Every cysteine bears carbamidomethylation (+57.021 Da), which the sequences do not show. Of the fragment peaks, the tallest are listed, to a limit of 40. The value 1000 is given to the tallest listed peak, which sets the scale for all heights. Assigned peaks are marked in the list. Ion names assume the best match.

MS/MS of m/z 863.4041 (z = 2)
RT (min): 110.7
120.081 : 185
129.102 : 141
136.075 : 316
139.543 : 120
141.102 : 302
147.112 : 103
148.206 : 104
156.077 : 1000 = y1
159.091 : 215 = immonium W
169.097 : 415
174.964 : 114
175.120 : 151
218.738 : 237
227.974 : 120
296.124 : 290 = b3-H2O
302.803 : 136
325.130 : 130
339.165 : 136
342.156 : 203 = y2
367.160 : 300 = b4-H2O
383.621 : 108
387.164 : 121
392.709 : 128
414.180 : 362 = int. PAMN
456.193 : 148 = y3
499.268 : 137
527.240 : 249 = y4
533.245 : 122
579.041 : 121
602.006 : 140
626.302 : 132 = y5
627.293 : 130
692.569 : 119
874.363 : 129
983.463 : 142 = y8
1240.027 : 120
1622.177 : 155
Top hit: ESPAMNITQQVANWH
Confidence: high, 90%
Chemical formula: C74H112N22O24S | Cleavages seen: 6 of 14 | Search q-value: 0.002 | Protein's organism: Proteus mirabilis | Precursor neutral mass: 1724.794 Da | Peptide ends: one end was not made by the enzyme

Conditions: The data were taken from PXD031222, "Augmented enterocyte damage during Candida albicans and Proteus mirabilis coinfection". Species listed for the study: Candida albicans and Proteus mirabilis HI4320. Recorded for this sample: strain: HI4320; medium: KBM cell culture medium; treatment: none (unconditioned medium); time: 5 h. Proteins were proteolysed with trypsin. Note that the instrument was Q Exactive HF.